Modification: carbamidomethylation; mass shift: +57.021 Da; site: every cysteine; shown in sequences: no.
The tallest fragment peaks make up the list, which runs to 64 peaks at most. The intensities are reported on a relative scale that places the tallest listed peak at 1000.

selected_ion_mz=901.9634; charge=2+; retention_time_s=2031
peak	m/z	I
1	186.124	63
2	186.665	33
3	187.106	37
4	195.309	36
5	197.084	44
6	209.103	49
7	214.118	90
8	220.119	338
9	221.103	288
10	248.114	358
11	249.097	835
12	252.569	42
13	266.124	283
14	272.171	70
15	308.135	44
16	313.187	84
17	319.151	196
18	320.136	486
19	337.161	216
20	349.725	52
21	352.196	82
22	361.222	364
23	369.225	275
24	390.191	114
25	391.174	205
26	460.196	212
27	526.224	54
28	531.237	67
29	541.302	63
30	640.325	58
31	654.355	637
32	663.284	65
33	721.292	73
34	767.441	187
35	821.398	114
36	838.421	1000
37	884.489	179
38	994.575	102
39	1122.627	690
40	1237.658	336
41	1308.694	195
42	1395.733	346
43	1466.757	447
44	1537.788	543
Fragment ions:
272.171 y2
369.225 y3
654.355 y6
767.441 y7
994.575 y9
1122.627 y11
1237.658 y12
1308.694 y13
1395.733 y14
1466.757 y15
1537.788 y16
266.124 b2
337.161 b3
352.196 y3-NH3
248.114 b2-H2O
249.097 b2-NH3
319.151 b3-H2O
320.136 b3-NH3
390.191 b4-H2O
391.174 b4-NH3
663.284 b7-H2O
721.292 b8-NH3
209.103 int(HA)
Proposed sequence: QHAASADGAVQLPTSPPR
Reliability: almost certain
Modifications: none | Molecular formula: C76H123N25O26 | Matched intensity: 68% | Backbone bonds with an ion: 11 of 17 | From protein: Uncharacterized protein (LMXM_27_1950, E9AZ99) | Residues: 96-113 | Order not fixed by the main ion series: Q1-H2, G8-A9, V10-Q11, P13-S15, P17-R18

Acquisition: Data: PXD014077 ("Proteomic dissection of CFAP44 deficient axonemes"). Organism: Leishmania mexicana MHOM/GT/2001/U1103. Sample conditions: strain: MHOM/GT/2001/U1103 Cas9 T7; material: flagellar skeletons (axonemes) of promastigotes; genotype: parental (Cas9 T7); extract: detergent- and salt-insoluble flagellar skeleton fraction. Digestion of the proteins employed trypsin. Instrument: Q Exactive; fragmentation: HCD.